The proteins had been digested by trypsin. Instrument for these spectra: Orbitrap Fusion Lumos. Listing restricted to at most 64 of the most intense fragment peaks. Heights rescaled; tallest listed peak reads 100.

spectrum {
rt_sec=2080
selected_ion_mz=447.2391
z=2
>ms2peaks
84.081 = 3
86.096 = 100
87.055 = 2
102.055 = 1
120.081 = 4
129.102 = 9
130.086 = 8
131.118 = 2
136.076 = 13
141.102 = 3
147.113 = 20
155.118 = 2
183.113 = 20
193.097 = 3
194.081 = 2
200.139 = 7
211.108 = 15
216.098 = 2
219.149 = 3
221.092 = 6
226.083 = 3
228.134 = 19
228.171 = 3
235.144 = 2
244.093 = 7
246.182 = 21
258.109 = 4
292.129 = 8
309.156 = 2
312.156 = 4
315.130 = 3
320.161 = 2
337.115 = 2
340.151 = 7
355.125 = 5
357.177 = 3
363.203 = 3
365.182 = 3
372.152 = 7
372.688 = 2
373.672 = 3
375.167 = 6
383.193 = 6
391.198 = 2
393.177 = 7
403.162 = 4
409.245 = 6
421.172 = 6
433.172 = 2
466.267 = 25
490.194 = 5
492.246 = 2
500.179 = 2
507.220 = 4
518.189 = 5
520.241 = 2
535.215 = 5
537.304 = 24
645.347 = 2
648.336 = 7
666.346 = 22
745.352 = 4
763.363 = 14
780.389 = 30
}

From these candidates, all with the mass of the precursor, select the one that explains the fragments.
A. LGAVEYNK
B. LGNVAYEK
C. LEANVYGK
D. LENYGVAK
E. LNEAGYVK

Option E. Matched ions (b and y): 2 for A, 2 for B, 3 for C, 5 for D and 9 for E.

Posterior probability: 99%
Marked peaks:
immonium K-NH3	84.081
immonium L/I	86.096
immonium N	87.055
immonium E	102.055
y1-H2O	129.102
y1-NH3	130.086
immonium Y	136.076
y1	147.113
int(GY-CO)	193.097
a2	200.139
b2-NH3	211.108
int(NE-CO)	216.098
int(GY)	221.092
int(NE-H2O)	226.083
b2	228.134
y2-H2O	228.171
int(NE)	244.093
y2	246.182
int(EAG)	258.109
int(AGY)	292.129
int(NEA)	315.130
int(GYV)	320.161
b3-NH3	340.151
b3	357.177
int(NEAG)	372.152
int(AGYV)	391.198
y3	409.245
int(EAGY)	421.172
y4	466.267
y5	537.304
y6-H2O	648.336
y6	666.346
y7-NH3	763.363
y7	780.389